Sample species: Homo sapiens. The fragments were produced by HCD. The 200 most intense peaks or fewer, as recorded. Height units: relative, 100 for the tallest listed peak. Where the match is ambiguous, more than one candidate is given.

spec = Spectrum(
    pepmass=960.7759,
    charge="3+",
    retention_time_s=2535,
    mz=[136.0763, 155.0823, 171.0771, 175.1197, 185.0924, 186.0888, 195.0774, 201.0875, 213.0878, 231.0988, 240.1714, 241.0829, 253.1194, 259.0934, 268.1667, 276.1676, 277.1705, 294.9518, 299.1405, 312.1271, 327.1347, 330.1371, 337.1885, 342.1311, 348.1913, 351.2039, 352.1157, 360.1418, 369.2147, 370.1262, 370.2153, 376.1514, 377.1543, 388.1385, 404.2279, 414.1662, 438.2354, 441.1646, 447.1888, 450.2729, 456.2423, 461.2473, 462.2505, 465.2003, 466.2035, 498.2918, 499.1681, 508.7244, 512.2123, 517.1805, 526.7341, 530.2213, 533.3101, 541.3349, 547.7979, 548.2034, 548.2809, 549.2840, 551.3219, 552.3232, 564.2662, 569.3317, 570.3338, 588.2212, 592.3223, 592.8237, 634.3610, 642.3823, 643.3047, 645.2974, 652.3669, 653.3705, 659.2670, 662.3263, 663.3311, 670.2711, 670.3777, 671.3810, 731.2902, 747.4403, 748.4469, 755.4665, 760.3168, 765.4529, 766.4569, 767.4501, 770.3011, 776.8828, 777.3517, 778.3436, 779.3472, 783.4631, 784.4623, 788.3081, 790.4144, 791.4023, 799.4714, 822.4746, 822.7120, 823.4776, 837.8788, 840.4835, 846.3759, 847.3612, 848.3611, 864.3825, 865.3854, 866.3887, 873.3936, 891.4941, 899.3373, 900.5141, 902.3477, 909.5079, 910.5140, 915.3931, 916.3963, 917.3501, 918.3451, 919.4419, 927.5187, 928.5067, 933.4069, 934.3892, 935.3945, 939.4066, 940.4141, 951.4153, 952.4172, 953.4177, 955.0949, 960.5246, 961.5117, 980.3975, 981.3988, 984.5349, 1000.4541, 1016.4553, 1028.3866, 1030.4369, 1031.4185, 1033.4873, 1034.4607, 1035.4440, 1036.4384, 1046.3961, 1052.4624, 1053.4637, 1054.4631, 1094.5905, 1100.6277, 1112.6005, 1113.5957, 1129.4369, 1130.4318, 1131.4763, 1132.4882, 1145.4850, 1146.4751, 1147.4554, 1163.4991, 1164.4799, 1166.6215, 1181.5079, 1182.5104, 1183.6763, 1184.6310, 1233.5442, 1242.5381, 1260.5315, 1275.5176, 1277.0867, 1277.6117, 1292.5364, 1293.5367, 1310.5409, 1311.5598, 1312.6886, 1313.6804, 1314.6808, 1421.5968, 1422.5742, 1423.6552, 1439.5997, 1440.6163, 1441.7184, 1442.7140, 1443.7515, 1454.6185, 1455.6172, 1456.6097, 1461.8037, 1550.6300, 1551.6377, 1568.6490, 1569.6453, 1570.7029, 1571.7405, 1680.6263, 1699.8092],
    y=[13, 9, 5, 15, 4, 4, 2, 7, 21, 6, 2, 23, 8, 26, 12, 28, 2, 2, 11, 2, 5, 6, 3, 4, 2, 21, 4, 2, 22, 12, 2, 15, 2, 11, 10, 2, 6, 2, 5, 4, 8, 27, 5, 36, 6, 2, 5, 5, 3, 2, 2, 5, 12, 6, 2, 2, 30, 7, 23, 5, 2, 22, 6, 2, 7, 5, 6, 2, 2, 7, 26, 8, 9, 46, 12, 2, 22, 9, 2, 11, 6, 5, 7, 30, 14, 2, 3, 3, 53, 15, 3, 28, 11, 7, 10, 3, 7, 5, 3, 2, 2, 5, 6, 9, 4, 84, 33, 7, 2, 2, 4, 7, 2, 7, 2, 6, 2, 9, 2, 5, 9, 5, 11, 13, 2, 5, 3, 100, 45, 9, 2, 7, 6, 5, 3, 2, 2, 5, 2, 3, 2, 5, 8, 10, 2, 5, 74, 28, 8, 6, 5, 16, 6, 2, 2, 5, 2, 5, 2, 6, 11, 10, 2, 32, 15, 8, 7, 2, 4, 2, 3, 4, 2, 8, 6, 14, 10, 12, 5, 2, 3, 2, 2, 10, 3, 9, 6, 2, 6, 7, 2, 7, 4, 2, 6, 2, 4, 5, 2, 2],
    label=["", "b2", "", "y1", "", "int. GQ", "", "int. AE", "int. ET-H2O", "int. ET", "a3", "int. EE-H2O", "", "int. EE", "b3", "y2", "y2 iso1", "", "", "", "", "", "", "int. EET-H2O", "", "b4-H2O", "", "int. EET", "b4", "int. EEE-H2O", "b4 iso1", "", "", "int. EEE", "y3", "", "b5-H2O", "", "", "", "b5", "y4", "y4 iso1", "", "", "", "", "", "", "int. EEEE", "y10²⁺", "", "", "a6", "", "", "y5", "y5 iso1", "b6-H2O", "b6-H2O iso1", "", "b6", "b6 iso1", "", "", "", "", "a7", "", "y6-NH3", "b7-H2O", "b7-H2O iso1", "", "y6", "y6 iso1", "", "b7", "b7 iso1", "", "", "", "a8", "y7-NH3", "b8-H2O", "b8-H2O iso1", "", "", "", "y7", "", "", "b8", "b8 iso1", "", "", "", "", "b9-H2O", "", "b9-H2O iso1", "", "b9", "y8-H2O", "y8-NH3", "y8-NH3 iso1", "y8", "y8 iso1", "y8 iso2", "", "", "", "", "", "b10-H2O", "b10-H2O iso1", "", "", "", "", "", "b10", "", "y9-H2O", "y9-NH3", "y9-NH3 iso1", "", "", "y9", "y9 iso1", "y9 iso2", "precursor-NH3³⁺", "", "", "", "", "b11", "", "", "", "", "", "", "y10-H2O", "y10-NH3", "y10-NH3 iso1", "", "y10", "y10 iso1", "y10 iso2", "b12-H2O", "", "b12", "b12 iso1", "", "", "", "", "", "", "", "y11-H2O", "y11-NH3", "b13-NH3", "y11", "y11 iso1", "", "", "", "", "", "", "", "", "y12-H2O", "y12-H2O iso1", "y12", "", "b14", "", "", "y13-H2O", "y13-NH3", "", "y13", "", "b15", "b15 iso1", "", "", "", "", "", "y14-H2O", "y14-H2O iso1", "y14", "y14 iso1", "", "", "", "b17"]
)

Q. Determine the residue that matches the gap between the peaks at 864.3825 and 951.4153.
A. The residue matching the gap of 87.0328 is serine (S), residue mass 87.0320.

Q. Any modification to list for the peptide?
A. The answer is no.

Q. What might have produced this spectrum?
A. PGLTSLTLGSGQAEEEEETSSDNSGQTR (0.99)

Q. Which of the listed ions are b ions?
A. b2, b3, b4, b5, b6, b7, b8, b9, b10, b11, b12, b14, b15 and b17.